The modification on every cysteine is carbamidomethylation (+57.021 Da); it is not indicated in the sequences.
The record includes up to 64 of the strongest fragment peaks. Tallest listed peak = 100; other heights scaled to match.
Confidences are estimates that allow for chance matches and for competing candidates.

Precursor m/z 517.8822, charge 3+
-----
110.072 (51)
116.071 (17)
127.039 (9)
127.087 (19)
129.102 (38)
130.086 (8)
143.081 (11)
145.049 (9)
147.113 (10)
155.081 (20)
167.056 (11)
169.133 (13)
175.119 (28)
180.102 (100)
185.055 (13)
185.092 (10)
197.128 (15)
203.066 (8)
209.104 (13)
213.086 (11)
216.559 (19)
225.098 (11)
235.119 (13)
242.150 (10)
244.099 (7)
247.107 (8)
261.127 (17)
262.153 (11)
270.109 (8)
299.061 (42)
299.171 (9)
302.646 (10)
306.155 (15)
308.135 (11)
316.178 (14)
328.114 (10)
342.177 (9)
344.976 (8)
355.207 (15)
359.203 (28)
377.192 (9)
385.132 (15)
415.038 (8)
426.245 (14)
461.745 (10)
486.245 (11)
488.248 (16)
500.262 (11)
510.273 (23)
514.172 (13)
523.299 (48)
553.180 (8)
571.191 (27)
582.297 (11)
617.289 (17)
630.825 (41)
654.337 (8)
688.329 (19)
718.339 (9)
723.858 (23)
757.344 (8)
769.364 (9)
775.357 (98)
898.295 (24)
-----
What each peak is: 147.113 [y(1) +K] | 355.207 [y(3) +HA] | 426.245 [y(4) +A] | 523.299 [y(5) +P] | 262.153 [y(5) 2+] | 654.337 [y(6) +M] | 769.364 [y(7) +D] | 225.098 [b(2) +HS] | 385.132 [b(3) +C] | 514.172 [b(4) +E] | 571.191 [b(5) +G] | 898.295 [b(8) +PDD] | 129.102 [y(1)-H2O] | 130.086 [y(1)-NH3] | 553.180 [b(5)-H2O] | 270.109 [internal GPD] | 306.155 [internal PAH] | 328.114 [internal PDD] | 377.192 [internal PAHA] | 110.072 [imm. H]
Best candidate: HSCEGPDDMPAHAK (prob. 99%)
Formula: C62H94N20O23S2
Theoretical neutral mass: 1550.6242 Da
Precursor mass error: +0.4 ppm
Matched intensity: 30%
Bonds covered: 10 of 13
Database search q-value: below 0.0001
Protein match: Expressed conserved protein (EmuJ_000975400, A0A068YIQ6)
Location: 87-100
Observed mass: 1550.625 Da
Residues the ladder does not order: H1-S2, P6-D7, H12-A13

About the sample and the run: The sample analysed here came from Echinococcus multilocularis. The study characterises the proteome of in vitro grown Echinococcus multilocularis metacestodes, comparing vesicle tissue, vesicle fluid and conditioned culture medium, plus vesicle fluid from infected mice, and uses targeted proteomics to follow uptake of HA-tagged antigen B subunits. The sample: material: metacestode vesicle tissue; method: nanoLC C18, Q Exactive, data-dependent label-free. Digestion protease: trypsin. The technique used to fragment the peptides was HCD.